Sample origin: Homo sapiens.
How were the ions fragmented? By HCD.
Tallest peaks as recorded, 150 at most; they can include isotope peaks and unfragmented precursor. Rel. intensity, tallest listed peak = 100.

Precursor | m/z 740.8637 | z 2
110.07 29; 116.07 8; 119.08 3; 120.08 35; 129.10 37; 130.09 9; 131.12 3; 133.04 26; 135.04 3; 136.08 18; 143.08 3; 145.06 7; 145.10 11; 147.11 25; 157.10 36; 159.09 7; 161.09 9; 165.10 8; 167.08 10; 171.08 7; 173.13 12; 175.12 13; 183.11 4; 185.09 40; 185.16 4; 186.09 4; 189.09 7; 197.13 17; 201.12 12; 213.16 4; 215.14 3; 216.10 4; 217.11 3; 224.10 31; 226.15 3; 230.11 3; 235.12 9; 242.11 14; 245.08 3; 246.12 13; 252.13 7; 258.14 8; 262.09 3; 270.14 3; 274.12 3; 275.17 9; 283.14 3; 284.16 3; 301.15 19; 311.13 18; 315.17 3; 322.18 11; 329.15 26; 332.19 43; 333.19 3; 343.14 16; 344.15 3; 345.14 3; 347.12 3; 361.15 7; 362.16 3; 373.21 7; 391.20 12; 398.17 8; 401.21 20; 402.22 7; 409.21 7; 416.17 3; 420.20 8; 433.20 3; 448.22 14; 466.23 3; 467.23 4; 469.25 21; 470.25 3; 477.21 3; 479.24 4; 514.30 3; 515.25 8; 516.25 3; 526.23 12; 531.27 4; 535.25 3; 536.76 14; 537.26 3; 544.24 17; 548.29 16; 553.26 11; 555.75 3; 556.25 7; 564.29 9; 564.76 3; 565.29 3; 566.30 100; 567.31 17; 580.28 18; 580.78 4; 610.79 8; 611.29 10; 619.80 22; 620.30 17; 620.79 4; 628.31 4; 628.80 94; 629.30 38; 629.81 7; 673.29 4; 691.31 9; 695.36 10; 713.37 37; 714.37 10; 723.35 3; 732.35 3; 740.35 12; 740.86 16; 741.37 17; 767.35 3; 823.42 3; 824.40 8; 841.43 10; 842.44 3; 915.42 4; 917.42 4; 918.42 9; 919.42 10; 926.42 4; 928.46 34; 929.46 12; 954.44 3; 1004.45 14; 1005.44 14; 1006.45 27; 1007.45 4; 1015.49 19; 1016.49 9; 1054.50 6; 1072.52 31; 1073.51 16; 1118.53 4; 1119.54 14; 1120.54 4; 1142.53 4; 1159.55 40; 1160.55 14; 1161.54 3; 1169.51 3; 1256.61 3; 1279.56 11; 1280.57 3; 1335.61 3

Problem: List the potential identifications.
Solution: {"[Gln->pyro-Glu]-QLPSGSSQFPHGQK": "99%"}

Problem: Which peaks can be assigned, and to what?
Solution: 147.11 [y1] | 275.17 [y2] | 332.19 [y3] | 469.25 [y4] | 566.30 [y5] | 713.37 [y6] | 841.43 [y7] | 928.46 [y8] | 1015.49 [y9] | 1072.52 [y10] | 536.76 [y10 2+] | 1159.55 [y11] | 580.28 [y11 2+] | 1256.61 [y12] | 628.80 [y12 2+] | 322.18 [b3] | 409.21 [b4] | 466.23 [b5] | 553.26 [b6] | 915.42 [b9] | 129.10 [y1-H2O] | 130.09 [y1-NH3] | 258.14 [y2-NH3] | 315.17 [y3-NH3] | 824.40 [y7-NH3] | 1054.50 [y10-H2O] | 1142.53 [y11-NH3] | 619.80 [y12-H2O 2+] | 391.20 [b4-H2O] | 448.22 [b5-H2O] | 535.25 [b6-H2O] | 197.13 [a2] | 732.35 [parent-NH3 2+] | 740.86 [parent 2+] | 145.06 [internal-SG] | 157.10 [internal-PS-CO] | 167.08 [internal-PS-H2O] | 185.09 [internal-PS] | 186.09 [internal-GQ] | 216.10 [internal-SQ] | 224.10 [internal-PSG-H2O] | 235.12 [internal-PH] | 242.11 [internal-PSG] | 329.15 [internal-PSGS] | 416.17 [internal-PSGSS] | 420.20 [internal-PHGQ] | 544.24 [internal-PSGSSQ] | 110.07 [immonium H] | 120.08 [immonium F] | 333.19 [y3 13C] | 567.31 [y5 13C] | 580.78 [y11 2+ 13C] | 620.30 [y12-H2O 2+ 13C] | 629.30 [y12 2+ 13C] | 629.81 [y12 2+ 13C2] | 714.37 [y6 13C] | 929.46 [y8 13C] | 1016.49 [y9 13C] | 1160.55 [y11 13C]

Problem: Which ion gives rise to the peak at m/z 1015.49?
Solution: The ion at m/z 1015.49 is y9, corresponding to the last 9 residues (SSQFPHGQK), charge 1+.

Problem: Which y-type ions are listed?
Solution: y1, y2, y3, y4, y5, y6, y7, y8, y9, y10, y11 and y12.

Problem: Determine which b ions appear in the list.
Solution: b3, b4, b5, b6 and b9.